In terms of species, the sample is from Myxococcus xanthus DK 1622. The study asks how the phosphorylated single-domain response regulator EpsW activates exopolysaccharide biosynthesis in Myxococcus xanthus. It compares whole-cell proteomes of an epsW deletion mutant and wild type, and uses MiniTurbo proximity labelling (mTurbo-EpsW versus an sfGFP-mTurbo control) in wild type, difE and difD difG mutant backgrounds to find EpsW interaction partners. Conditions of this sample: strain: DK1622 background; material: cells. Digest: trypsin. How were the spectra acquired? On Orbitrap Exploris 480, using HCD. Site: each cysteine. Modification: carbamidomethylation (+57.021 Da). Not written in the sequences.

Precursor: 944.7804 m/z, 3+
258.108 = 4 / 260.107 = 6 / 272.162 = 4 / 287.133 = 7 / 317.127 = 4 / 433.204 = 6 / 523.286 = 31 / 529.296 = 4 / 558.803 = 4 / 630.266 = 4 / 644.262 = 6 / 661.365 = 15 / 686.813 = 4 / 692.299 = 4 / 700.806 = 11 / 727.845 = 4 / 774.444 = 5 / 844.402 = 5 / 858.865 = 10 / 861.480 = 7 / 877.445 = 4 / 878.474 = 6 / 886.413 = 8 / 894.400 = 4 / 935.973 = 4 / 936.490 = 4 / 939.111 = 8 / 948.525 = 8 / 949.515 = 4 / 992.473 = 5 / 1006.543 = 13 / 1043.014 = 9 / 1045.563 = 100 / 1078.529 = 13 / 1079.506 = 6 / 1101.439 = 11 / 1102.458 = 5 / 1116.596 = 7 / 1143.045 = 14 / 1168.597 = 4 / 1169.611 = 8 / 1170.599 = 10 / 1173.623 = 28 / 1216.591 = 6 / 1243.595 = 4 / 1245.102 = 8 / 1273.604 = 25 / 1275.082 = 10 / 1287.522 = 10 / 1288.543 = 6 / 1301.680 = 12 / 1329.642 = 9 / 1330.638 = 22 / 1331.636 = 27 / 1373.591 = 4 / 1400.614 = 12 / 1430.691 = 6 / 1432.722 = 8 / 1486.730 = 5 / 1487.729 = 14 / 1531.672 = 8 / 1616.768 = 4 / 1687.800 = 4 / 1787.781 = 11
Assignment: TGQGGFEATTEWLMQGAPSSLGTTQVR plus a sodium ion in place of a proton (+21.982 Da), site not determined [probable]
From protein: Lipoprotein (MXAN_0662, Q1DEJ3)
Residues: 68-94
Organism: Myxococcus xanthus
Fragment assignments: 260.107 [int(MQ)] | 272.162 [int(LGT)] | 287.133 [b3] | 317.127 [int(MQG)] | 523.286 [y10²⁺] | 558.803 [y11²⁺] | 661.365 [y6] | 774.444 [y7] | 861.480 [y8] | 939.111 [parent-NH3³⁺] | 948.525 [y9] | 992.473 [y18²⁺] | 1043.014 [y19²⁺] | 1045.563 [y10] | 1078.529 [y20²⁺] | 1101.439 [b11] | 1116.596 [y11] | 1143.045 [y21²⁺] | 1173.623 [y12] | 1216.591 [y22²⁺] | 1245.102 [y23²⁺] | 1273.604 [y24²⁺] | 1287.522 [b12] | 1301.680 [y13] | 1400.614 [b13] | 1432.722 [y14] | 1531.672 [b14] | 1787.781 [b17]